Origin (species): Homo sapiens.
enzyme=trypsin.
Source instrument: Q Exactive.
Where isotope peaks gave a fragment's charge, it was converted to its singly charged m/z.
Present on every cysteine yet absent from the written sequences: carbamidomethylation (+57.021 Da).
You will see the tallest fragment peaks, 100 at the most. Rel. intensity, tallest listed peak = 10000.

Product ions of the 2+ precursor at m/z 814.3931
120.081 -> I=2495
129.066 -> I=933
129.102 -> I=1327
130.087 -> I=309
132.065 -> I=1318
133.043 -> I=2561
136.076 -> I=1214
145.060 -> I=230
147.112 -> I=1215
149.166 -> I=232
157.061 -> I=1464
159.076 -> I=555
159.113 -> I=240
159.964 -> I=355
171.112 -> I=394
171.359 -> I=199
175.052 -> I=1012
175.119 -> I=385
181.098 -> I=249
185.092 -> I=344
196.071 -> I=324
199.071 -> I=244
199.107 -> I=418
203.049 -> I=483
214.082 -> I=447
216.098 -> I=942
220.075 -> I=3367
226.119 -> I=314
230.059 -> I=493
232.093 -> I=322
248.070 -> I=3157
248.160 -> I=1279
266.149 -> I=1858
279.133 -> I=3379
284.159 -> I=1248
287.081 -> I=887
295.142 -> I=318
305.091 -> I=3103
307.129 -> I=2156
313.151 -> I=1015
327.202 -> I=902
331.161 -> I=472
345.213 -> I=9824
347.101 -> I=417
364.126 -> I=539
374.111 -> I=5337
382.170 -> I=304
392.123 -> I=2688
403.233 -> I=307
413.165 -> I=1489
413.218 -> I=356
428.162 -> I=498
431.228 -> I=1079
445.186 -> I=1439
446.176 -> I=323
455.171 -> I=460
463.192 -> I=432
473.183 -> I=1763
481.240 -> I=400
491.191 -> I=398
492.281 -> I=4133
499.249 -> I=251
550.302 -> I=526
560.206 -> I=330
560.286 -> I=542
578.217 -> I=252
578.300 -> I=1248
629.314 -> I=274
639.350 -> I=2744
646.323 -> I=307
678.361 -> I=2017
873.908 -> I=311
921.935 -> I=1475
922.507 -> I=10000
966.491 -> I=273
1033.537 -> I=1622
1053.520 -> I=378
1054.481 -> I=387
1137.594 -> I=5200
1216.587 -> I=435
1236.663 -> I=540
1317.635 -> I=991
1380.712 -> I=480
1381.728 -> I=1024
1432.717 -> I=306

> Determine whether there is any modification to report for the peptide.
No, nothing to report.

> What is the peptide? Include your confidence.
CSGSVSQPSVFFPTK (99%)

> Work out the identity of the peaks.
120.081: imm. F
129.102: y1-H2O+
130.087: y1-NH3+
133.043: a1+
145.060: int SG
147.112: y1+
171.112: int PT-CO
181.098: int PT-H2O
185.092: int PS
199.107: int PT
214.082: int SGS-H2O
216.098: int SQ
220.075: a2+
226.119: int QP
230.059: b2-H2O+
232.093: int SGS
248.070: b2+
248.160: y2+
266.149: int PSV-H2O
284.159: int PSV
287.081: b3-H2O+
295.142: int FF
305.091: b3+
313.151: int SQP
327.202: y3-H2O+
331.161: int SGSV
345.213: y3+
364.126: a4+
374.111: b4-H2O+
392.123: b4+
431.228: int PSVF
473.183: b5-H2O+
491.191: b5+
492.281: y4+
578.217: b6+
578.300: int PSVFF
639.350: y5+
922.507: y8+
1033.537: y9-NH3+
1137.594: y10+
1236.663: y11+
1380.712: y13+

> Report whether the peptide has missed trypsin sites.
No.

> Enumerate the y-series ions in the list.
y1, y2, y3, y4, y5, y8, y10, y11 and y13.

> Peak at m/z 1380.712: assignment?
The identity of the m/z 1380.712 peak is y13+: the last 13 residues (GSVSQPSVFFPTK), charge 1+.